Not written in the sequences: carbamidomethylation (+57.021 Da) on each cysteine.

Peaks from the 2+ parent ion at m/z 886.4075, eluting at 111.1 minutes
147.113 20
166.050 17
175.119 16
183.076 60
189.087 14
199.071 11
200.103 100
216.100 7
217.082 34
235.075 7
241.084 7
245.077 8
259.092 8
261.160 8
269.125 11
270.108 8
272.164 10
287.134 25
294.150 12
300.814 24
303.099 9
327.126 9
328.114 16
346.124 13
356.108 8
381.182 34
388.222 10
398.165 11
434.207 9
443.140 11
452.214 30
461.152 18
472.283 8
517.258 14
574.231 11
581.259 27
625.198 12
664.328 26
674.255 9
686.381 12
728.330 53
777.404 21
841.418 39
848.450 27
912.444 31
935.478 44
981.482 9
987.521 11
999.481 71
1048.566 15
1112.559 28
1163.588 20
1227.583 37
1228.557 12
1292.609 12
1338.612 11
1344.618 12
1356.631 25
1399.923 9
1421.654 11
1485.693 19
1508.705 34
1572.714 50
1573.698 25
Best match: AQSEEDLSALFEASM[Oxidation]K [almost certain, 99%]
Mods: oxidation on M15
Elemental formula: C74H118N18O30S
Theoretical neutral mass: 1770.7982 Da
Precursor mass error: +1.3 ppm
Source protein: Hydroxyacid-oxoacid transhydrogenase, mitochondrial (Adhfe1, Q4QQW3)
Position in protein: 450-465
Measured neutral mass: 1770.800 Da
Interpreted peaks:
147.113 20 y1
166.050 17 ?
175.119 16 ?
183.076 60 b2-NH3
189.087 14 SE-CO internal
199.071 11 SE-H2O internal
200.103 100 b2
216.100 7 QS internal
217.082 34 SE internal
235.075 7 SM[Oxidation] internal
241.084 7 EE-H2O internal
245.077 8 ED internal
259.092 8 EE internal
261.160 8 LF internal
269.125 11 b3-H2O
270.108 8 b3-NH3
272.164 10 ?
287.134 25 b3
294.150 12 y2
300.814 24 ?
303.099 9 ?
327.126 9 ?
328.114 16 SEE-H2O internal
346.124 13 SEE internal
356.108 8 ?
381.182 34 y3
388.222 10 ?
398.165 11 b4-H2O
434.207 9 y4-H2O
443.140 11 ?
452.214 30 y4
461.152 18 SEED internal
472.283 8 ?
517.258 14 y5-CH4SO
574.231 11 ?
581.259 27 y5
625.198 12 ?
664.328 26 y6-CH4SO
674.255 9 ?
686.381 12 ?
728.330 53 y6
777.404 21 ?
841.418 39 y7
848.450 27 y8-CH4SO
912.444 31 y8
935.478 44 y9-CH4SO
981.482 9 y9-H2O
987.521 11 ?
999.481 71 y9
1048.566 15 y10-CH4SO
1112.559 28 y10
1163.588 20 y11-CH4SO
1227.583 37 y11
1228.557 12 ?
1292.609 12 ?
1338.612 11 y12-H2O
1344.618 12 ?
1356.631 25 y12
1399.923 9 ?
1421.654 11 ?
1485.693 19 y13
1508.705 34 y14-CH4SO
1572.714 50 y14
1573.698 25 ?

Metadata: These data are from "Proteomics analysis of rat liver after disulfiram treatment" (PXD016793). Biological source: Rattus norvegicus. Sample details: strain: Sprague-Dawley; material: liver; treatment: none (standard diet alone); dose: 0 mg/kg body weight; medium: standard diet; time: 12 weeks. enzyme=trypsin. Spectra were recorded on Q Exactive using HCD fragmentation.